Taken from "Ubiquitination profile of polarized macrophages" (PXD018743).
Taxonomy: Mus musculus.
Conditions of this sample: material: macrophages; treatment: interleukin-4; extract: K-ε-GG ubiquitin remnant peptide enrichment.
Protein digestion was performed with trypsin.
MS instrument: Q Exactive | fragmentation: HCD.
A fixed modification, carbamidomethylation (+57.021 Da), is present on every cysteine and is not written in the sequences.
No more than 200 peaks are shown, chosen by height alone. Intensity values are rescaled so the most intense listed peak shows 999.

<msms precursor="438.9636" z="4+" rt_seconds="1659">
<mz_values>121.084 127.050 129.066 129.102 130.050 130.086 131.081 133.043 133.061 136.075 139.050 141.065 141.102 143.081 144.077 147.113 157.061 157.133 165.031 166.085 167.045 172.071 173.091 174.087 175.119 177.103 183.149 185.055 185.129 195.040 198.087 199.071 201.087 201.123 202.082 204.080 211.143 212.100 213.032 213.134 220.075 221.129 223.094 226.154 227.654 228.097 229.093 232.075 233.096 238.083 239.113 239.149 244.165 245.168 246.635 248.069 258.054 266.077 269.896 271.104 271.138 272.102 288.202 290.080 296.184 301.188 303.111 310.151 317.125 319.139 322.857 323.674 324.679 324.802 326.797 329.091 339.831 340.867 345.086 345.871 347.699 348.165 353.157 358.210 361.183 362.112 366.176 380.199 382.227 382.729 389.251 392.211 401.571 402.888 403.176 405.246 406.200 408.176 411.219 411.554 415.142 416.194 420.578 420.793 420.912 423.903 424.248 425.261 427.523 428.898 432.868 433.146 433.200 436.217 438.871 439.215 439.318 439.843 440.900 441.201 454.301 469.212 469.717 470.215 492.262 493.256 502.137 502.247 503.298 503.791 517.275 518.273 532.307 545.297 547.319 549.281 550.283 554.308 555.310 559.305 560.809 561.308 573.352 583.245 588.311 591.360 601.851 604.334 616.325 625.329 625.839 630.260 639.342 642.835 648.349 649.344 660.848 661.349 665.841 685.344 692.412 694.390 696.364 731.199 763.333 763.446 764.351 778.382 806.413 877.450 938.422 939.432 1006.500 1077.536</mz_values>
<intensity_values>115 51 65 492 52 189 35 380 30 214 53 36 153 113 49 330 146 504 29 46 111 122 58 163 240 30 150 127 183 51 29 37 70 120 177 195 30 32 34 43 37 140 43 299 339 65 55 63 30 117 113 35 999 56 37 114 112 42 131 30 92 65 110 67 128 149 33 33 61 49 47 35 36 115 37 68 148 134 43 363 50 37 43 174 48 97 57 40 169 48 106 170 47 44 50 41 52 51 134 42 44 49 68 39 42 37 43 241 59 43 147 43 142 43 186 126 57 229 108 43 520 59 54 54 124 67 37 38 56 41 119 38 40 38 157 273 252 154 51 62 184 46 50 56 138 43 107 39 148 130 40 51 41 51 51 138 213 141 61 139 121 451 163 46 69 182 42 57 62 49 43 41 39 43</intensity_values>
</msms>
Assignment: NSCAAEDK[GG]ATHPLPK (prob. 99%)
PTMs: a diglycine remnant of ubiquitin on K8; Elemental formula: C72H117N23O26S; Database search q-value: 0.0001; From protein: Glycine amidinotransferase, mitochondrial (Gatm, Q9D964); Position in protein: 48-62; Measured neutral mass: 1751.825 Da; Stretches of unproven order: N1-S2, P12-L13
Identified fragments: 129.102 = y1-H2O; 130.086 = y1-NH3; 133.043 = immonium C(cam); 147.113 = y1; 174.087 = a2; 185.055 = b2-NH3; 202.082 = b2; 226.154 = y2-H2O; 227.654 = y4 2+; 244.165 = y2; 245.168 = y2 13C; 296.184 = y5 2+; 303.111 = CAA internal; 310.151 = ATH internal; 345.086 = b3-NH3; 362.112 = b3; 382.227 = y7 2+; 382.729 = y7 2+ 13C; 415.142 = b4-H2O; 433.146 = b4; 440.900 = y11 3+; 454.301 = y4; 503.298 = y8 2+; 560.809 = y9 2+; 561.308 = y9 2+ 13C; 591.360 = y5; 616.325 = y10-H2O 2+; 625.329 = y10 2+; 660.848 = y11 2+; 661.349 = y11 2+ 13C; 692.412 = y6; 696.364 = y12 2+; 763.446 = y7